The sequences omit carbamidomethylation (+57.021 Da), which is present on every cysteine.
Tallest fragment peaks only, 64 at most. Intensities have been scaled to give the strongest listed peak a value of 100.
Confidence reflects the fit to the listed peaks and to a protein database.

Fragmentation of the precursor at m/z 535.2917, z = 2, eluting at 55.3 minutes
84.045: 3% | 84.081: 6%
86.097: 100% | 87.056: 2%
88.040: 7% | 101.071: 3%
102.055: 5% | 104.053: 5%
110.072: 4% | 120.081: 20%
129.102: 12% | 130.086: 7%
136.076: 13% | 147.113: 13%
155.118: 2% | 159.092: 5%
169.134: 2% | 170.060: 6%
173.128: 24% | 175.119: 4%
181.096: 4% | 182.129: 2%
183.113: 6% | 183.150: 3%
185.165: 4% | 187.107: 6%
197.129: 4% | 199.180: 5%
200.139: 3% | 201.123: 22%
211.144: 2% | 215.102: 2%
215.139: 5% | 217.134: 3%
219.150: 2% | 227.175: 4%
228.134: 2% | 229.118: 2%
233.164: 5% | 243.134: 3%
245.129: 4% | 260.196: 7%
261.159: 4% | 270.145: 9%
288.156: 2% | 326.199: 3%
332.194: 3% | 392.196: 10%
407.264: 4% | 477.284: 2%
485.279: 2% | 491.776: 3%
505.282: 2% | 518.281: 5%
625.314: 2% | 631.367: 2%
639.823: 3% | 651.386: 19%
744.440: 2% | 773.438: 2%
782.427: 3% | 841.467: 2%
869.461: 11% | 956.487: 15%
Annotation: 147.113 -> y1+, 260.196 -> y2+, 407.264 -> y3+, 651.386 -> y5+, 326.199 -> y5++, 782.427 -> y6+, 869.461 -> y7+, 956.487 -> y8+, 201.123 -> b2+, 288.156 -> b3+, 129.102 -> y1-H2O+, 130.086 -> y1-NH3+, 183.113 -> b2-H2O+, 270.145 -> b3-H2O+, 173.128 -> a2+, 217.134 -> int PF-CO, 233.164 -> int FI-CO, 245.129 -> int PF, 261.159 -> int FI, 392.196 -> int PFF, 505.282 -> int PFFI, 84.081 -> Imm-K-NH3, 86.097 -> Imm-L/I, 104.053 -> Imm-M, 120.081 -> Imm-F
Putative peptide: ISSMPFFIK
Probability: 0.99
Other possibilities: none found
Modified residues: none | Precursor error: +1.0 ppm | Matched intensity: 69% | Backbone bonds with an ion: 7 of 8 | Source protein: Dihydrolipoamide acetyltransferase component of pyruvate dehydrogenase complex (PSYICH_LOCUS15069, A0A9P0DAZ0)

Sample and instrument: The sample was prepared from Psylliodes chrysocephalus. Conditions of this sample: material: whole body, adult females (pool of 4). Digested with trypsin. Spectra from Q Exactive, fragmentation method HCD.